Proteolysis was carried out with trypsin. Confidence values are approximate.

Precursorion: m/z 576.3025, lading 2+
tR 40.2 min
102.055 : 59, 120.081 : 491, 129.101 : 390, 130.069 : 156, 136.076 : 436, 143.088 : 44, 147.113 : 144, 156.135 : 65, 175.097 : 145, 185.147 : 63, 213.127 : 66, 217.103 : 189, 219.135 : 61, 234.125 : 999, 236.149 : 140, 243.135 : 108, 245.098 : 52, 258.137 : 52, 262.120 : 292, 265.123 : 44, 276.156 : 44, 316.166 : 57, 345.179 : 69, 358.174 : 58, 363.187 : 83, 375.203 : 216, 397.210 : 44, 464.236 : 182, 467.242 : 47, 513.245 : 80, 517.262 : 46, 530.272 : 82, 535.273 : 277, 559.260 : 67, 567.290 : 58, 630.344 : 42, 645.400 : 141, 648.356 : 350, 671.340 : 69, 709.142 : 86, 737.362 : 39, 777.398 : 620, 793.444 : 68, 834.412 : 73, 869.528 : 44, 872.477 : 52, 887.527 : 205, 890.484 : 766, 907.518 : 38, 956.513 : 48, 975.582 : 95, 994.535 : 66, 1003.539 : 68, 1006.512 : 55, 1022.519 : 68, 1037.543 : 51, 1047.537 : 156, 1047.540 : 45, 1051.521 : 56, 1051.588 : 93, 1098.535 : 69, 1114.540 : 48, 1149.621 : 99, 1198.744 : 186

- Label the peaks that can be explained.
  - 234.125: a2
- 890.484: y8
- 777.398: y7
- 120.081: imm. F
- 129.101: y1-H2O
- 648.356: y6
- 262.120: b2
- 535.273: y5
- 375.203: b3
- 464.236: y4
- 147.113: y1
- 243.135: internal LE
- 363.187: y3
- 671.340: b6-NH3
- 345.179: y3-H2O
- 102.055: imm. E
- 358.174: b3-NH3
- 316.166: y6-NH3^2+
- 872.477: y8-H2O
- 1037.543: y9
- 517.262: y5-H2O
- 630.344: y6-H2O

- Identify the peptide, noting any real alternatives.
  NFLELATESK, probability 0.99

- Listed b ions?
  b2 and b3.

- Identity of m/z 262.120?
  At m/z 262.120: b2, corresponding to the first 2 residues (NF), charge 1+.